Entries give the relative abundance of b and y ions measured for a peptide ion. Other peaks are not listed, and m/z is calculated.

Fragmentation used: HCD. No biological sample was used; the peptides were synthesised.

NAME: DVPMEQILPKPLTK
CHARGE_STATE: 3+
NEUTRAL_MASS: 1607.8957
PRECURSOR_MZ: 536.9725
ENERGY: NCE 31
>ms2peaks
1297.755; 17 "y11" | 1166.714; 115 "y10" | 1037.672; 77 "y9" | 909.613; 123 "y8" |
796.529; 295 "y7" | 697.907; 779 "y12++" | 683.445; 999 "y6" | 649.381; 287 "y11++" |
586.392; 20 "y5" | 583.861; 202 "y10++" | 519.340; 66 "y9++" | 458.297; 333 "y4" |
398.768; 25 "y7++" | 342.226; 133 "y6++" | 248.160; 74 "y2" | 215.103; 193 "b2" |
147.113; 100 "y1"

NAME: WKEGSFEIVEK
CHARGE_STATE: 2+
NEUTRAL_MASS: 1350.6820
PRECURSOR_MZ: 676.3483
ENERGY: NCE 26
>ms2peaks
1205.584; 41 "b10" | 1165.610; 55 "y10" | 1076.541; 68 "b9" | 1037.515; 999 "y9" |
977.473; 57 "b8" | 908.472; 326 "y8" | 864.389; 25 "b7" | 851.451; 51 "y7" |
764.419; 51 "y6" | 617.350; 29 "y5" | 588.278; 11 "b5" | 583.309; 330 "y10++" |
488.308; 41 "y4" | 444.224; 145 "b3" | 375.224; 67 "y3" | 315.182; 226 "b2" |
276.155; 79 "y2" | 147.113; 58 "y1"

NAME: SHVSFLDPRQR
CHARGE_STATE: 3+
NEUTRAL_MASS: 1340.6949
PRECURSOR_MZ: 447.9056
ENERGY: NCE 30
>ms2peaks
786.378; 58 "b7" | 671.358; 10 "y5" | 671.351; 10 "b6" | 559.309; 91 "y9++" |
558.267; 14 "b5" | 556.331; 11 "y4" | 520.270; 2 "b9++" | 509.775; 55 "y8++" |
466.259; 8 "y7++" | 411.199; 21 "b4" | 336.183; 2 "y5++" | 336.179; 2 "b6++" |
324.167; 83 "b3" | 303.178; 6 "y2" | 278.669; 999 "y4++" | 225.098; 130 "b2" |
175.119; 19 "y1"

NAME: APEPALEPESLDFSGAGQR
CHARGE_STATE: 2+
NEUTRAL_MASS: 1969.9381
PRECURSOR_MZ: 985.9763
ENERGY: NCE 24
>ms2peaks
1673.813; 69 "y16" | 1505.723; 93 "y14" | 1392.639; 262 "y13" | 1263.596; 999 "y12" |
1037.501; 59 "y10" | 950.469; 122 "y9" | 950.458; 122 "y18++" | 901.931; 99 "y17++" |
837.410; 807 "y16++" | 722.358; 125 "y7" | 708.356; 532 "b7" | 632.302; 82 "y12++" |
579.314; 241 "b6" | 466.230; 112 "b5" | 395.193; 79 "b4" | 298.140; 152 "b3" |
175.119; 72 "y1" | 169.097; 122 "b2"

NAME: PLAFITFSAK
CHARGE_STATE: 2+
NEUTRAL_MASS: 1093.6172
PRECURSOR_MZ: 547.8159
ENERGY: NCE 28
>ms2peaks
997.572; 252 "y9" | 884.488; 999 "y8" | 813.451; 317 "y7" | 666.382; 191 "y6" |
643.381; 14 "b6" | 553.298; 154 "y5" | 542.334; 34 "b5" | 499.289; 7 "y9++" |
452.250; 51 "y4" | 429.250; 94 "b4" | 407.229; 7 "y7++" | 305.182; 54 "y3" |
282.181; 297 "b3" | 218.150; 24 "y2" | 211.144; 566 "b2" | 147.113; 35 "y1"

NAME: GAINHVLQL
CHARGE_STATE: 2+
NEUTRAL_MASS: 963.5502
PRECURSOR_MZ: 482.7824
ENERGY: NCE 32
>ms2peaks
833.463; 245 "b8" | 705.404; 602 "b7" | 592.320; 999 "b6" | 493.252; 335 "b5" |
260.160; 86 "y2" | 242.150; 483 "b3" | 132.102; 537 "y1" | 129.066; 147 "b2"